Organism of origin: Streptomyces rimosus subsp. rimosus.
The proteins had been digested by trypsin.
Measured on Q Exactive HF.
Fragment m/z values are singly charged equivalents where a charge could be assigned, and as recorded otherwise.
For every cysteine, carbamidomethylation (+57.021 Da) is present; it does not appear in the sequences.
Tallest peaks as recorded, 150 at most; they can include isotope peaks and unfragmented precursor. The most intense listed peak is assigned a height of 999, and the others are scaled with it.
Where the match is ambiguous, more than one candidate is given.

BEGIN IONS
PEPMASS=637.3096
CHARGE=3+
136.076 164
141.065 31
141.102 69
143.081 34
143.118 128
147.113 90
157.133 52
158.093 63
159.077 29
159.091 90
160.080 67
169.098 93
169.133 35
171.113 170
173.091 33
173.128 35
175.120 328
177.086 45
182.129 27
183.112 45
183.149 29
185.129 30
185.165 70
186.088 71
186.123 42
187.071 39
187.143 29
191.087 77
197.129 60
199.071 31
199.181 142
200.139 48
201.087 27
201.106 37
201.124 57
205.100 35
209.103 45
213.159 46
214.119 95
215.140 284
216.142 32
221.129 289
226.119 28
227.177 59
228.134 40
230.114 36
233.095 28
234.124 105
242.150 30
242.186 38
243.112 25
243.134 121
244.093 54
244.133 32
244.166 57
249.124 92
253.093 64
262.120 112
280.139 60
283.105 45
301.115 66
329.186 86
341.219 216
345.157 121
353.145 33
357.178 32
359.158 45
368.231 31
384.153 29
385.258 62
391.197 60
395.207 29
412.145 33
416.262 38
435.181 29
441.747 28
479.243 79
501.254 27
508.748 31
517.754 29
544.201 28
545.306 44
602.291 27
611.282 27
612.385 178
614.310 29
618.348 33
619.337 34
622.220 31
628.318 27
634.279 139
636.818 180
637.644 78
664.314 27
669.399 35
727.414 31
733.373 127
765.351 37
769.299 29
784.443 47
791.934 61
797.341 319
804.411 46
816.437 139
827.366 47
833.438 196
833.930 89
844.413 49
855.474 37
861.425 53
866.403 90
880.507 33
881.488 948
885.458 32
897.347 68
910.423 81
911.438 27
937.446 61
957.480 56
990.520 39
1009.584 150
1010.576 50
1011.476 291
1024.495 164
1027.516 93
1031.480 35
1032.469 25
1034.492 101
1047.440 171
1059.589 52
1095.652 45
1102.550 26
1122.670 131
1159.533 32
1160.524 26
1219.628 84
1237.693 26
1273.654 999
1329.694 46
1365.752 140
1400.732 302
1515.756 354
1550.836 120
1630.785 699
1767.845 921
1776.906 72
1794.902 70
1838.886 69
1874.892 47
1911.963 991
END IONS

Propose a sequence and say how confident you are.
AAHDDAWVLDRDELQR [99%]

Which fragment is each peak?
- 1767.85: y14
- 1630.79: y13
- 1515.76: y12
- 175.12: y1
- 1400.73: y11
- 816.44: y6
- 1027.52: y8-NH3
- 159.09: immonium W
- 1838.89: y15
- 158.09: y1-NH3
- 280.14: b3
- 1329.69: y10
- 545.31: y4
- 416.26: y3
- 143.08: b2
- 911.44: y15-NH3^2

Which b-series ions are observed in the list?
b2 and b3.